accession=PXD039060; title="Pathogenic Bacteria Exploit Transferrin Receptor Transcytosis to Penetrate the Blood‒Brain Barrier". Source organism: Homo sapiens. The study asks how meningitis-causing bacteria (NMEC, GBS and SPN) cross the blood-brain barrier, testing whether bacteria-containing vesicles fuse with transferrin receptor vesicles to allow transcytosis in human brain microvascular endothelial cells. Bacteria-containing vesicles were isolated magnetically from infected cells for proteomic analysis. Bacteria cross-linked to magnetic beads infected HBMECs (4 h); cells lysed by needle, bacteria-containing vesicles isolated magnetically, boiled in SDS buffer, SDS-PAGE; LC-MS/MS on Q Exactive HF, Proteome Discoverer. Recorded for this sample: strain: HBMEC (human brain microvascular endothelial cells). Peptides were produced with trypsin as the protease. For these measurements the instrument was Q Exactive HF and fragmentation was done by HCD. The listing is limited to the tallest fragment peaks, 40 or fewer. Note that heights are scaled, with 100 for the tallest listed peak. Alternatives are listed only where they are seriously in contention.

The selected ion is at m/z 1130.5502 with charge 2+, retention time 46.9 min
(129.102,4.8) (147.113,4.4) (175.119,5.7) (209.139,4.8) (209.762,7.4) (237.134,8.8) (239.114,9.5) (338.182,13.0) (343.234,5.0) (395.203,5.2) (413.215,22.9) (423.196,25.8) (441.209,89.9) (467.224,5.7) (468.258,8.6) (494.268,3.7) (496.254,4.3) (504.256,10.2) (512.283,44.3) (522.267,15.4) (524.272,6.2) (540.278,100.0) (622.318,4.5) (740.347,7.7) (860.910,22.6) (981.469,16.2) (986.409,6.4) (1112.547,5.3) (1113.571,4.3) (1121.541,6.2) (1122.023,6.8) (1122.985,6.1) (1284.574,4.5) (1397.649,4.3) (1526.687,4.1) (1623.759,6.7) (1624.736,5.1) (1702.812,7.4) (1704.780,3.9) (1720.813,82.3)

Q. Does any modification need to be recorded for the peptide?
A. Nope.

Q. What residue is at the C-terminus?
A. K, lysine.

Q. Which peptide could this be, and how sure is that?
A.
  TTTHVPPELGQIMDSETFEK [99%]

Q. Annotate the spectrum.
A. y1-H2O 129.102 | y1 147.113 | internal HV-CO 209.139 | internal HV 237.134 | internal TH 239.114 | internal THV 338.182 | a4 413.215 | b4-H2O 423.196 | b4 441.209 | a5 512.283 | b5-H2O 522.267 | y4 524.272 | b5 540.278 | internal PPELGQ 622.318 | y6 740.347 | y15++ 860.910 | y8 986.409 | parent-H2O++ 1121.541 | parent-NH3++ 1122.023 | y11 1284.574 | y12 1397.649 | y13 1526.687 | y14 1623.759 | y15-H2O 1702.812 | y15 1720.813

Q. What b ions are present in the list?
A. b4 and b5.

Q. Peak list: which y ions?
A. y1, y4, y6, y8, y11, y12, y13, y14 and y15.